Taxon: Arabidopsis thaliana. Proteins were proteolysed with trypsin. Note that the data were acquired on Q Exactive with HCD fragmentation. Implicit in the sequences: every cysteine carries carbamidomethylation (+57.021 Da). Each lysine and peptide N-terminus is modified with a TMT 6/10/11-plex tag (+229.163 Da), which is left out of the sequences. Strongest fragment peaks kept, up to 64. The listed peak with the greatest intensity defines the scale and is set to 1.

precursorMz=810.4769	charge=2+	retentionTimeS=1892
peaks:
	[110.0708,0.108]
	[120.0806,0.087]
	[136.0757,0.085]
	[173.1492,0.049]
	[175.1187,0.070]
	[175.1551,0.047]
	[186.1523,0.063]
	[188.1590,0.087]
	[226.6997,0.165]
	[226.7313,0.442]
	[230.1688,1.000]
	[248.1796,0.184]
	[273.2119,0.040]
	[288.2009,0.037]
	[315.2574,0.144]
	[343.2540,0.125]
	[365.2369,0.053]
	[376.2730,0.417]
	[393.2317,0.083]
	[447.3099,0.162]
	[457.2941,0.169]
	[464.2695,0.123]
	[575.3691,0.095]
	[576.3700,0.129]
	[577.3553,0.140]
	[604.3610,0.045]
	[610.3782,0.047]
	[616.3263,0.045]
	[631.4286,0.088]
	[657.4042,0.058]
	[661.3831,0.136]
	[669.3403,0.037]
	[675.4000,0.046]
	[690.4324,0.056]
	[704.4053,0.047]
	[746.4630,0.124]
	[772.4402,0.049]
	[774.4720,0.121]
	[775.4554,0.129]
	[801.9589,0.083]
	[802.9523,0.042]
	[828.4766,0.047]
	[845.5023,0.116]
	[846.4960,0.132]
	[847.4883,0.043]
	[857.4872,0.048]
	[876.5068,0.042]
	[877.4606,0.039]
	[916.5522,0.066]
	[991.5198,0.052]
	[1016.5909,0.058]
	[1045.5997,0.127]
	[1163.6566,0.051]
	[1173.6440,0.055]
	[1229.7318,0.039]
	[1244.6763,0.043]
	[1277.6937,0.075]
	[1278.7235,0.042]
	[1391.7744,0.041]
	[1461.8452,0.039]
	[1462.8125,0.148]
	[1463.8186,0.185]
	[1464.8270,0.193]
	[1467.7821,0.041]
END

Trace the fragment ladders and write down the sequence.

Charge 2+ and m/z 810.4769 put the neutral mass of the precursor at 1618.939 Da.

From the C-terminus, the y series, with water plus one proton (19.018) as its origin:
y1 376.2730: +357.2552 = K(+229.16)
y2 447.3099: +71.0369 = A
y3 575.3691: +128.0592 = Q
y4 704.4053: +129.0362 = E
y5 775.4554: +71.0501 = A
y6 846.4960: +71.0406 = A
y8 1016.5909: +170.0949 = a gap consistent with A + V, or G + L/I
y9 1163.6566: +147.0657 = F
y10 1277.6937: +114.0371 = N
From the final y ion to the whole peptide (MH+): 342.25 = L/I with the terminal +229.16

For the b series, read from the N-terminus and start from a proton (1.007):
b1 343.2540: +342.2467 = L/I with the terminal +229.16
b2 457.2941: +114.0401 = N
b3 604.3610: +147.0669 = F
b4 661.3831: +57.0221 = G
b5 774.4720: +113.0889 = L/I
b6 845.5023: +71.0303 = A
b7 916.5522: +71.0499 = A
b8 1045.5997: +129.0475 = E
b9 1173.6440: +128.0443 = Q
b10 1244.6763: +71.0323 = A
(MH+ - H2O) less the final b ion: 357.26 = K(+229.16)

matched_peptide = LNFGLAAEQAK; calculated_mass = 1618.945 Da. Note that the steps do not separate L from I.

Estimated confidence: 0.99
Assignments:
imm F 120.0806
cleaved tag 230.1688
a1 315.2574
b1 343.2540
y1 376.2730
y2 447.3099
b2 457.2941
y3 575.3691
a3 576.3700
b3 604.3610
b4 661.3831
y4 704.4053
a5 746.4630
b5 774.4720
y5 775.4554
precursor-NH3(2+) 801.9589
b6-NH3 828.4766
b6 845.5023
y6 846.4960
y6 isotope 847.4883
b7 916.5522
y8 1016.5909
b8 1045.5997
y9 1163.6566
b9 1173.6440
b10 1244.6763
y10 1277.6937